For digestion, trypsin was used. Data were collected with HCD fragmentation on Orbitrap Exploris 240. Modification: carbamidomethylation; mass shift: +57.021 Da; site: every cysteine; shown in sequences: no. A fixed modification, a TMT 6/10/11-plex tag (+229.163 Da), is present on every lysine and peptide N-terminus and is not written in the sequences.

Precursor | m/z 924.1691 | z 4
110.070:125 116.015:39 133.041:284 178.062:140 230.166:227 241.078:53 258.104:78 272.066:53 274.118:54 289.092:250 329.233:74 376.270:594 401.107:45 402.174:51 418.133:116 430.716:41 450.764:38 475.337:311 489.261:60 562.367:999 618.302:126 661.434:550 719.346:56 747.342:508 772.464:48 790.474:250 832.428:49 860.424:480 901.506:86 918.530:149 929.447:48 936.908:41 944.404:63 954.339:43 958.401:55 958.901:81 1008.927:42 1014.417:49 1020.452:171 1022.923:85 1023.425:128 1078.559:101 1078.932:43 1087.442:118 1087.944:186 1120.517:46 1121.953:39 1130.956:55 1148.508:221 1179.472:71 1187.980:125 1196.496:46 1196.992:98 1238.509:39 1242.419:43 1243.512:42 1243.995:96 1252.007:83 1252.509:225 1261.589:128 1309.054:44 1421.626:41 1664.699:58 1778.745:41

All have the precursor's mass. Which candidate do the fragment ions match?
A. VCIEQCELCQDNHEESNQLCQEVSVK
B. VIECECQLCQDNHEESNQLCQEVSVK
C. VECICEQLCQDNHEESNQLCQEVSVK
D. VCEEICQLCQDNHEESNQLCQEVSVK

D; VCEEICQLCQDNHEESNQLCQEVSVK. Matching b and y ions: 20 for A, 21 for B, 21 for C and 24 for D.

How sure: 0.99
What each peak is: 110.070 -> immonium H, 133.041 -> immonium C(cam), 230.166 -> intact tag, 258.104 -> int(QE), 274.118 -> int(IC), 289.092 -> int(CQ), 329.233 -> b1, 376.270 -> y1, 402.174 -> int(ICQ), 418.133 -> int(CQE), 450.764 -> y6-H2O²⁺, 475.337 -> y2, 489.261 -> b2, 562.367 -> y3, 618.302 -> b3, 661.434 -> y4, 719.346 -> a4, 747.342 -> b4, 772.464 -> y5-H2O, 790.474 -> y5, 832.428 -> a5, 860.424 -> b5, 901.506 -> y6-NH3, 918.530 -> y6, 958.401 -> b13²⁺, 958.901 -> b13²⁺ iso1, 1014.417 -> b14-NH3²⁺, 1020.452 -> b6, 1022.923 -> b14²⁺, 1023.425 -> b14²⁺ iso1, 1078.559 -> y7, 1078.932 -> b15-NH3²⁺, 1087.442 -> b15²⁺, 1087.944 -> b15²⁺ iso1, 1120.517 -> a7, 1121.953 -> b16-H2O²⁺, 1130.956 -> b16²⁺, 1148.508 -> b7, 1179.472 -> b17-NH3²⁺, 1187.980 -> b17²⁺, 1252.007 -> b18²⁺, 1252.509 -> b18²⁺ iso1, 1261.589 -> b8, 1421.626 -> b9, 1664.699 -> b11, 1778.745 -> b12